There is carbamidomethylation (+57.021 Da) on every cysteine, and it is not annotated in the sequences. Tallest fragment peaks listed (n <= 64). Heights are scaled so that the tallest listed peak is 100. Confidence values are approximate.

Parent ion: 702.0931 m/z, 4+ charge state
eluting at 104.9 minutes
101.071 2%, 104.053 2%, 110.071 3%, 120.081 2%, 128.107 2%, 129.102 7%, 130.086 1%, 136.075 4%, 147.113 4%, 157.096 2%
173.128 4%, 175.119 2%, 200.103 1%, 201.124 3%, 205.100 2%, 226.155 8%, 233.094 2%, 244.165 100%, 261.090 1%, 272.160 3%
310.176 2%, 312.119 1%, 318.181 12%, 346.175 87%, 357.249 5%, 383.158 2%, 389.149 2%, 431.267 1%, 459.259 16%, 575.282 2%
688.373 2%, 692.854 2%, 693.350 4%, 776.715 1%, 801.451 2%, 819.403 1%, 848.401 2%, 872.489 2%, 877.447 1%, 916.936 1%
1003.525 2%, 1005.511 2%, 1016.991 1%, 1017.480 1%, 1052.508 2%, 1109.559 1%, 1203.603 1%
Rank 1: VTMEQLATVHHEMGHVQYYLQYK
Estimated probability: 90%
Monoisotopic mass: 2804.3414 Da
Matched intensity: 13%
Cleavages seen: 9 of 22
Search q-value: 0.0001
Protein's organism: Mus musculus
Precursor neutral mass: 2804.343 Da
Order taken from the database: V1-T2, M3-L6, T8-V9, H11-V16, Y18-Q21
Annotated peaks: 101.071 = imm(Q) | 104.053 = imm(M) | 110.071 = imm(H) | 129.102 = y1-H2O | 130.086 = y1-NH3 | 136.075 = imm(Y) | 147.113 = y1 | 173.128 = a2 | 201.124 = b2 | 310.176 = y2 | 848.401 = y13 2+ | 877.447 = y6 | 916.936 = y14 2+ | 1005.511 = y7 | 1016.991 = y16 2+ | 1052.508 = y17 2+

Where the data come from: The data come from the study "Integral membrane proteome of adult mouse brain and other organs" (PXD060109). Species of origin: Mus musculus. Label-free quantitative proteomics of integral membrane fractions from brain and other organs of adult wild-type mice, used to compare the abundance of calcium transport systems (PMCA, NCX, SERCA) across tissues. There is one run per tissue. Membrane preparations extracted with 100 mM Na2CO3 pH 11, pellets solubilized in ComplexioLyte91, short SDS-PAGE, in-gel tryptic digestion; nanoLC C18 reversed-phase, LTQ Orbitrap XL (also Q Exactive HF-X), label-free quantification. Conditions of this sample: genotype: wild type; material: lung; extract: integral membrane fraction (carbonate-extracted); time: adult. The proteins were cleaved with trypsin.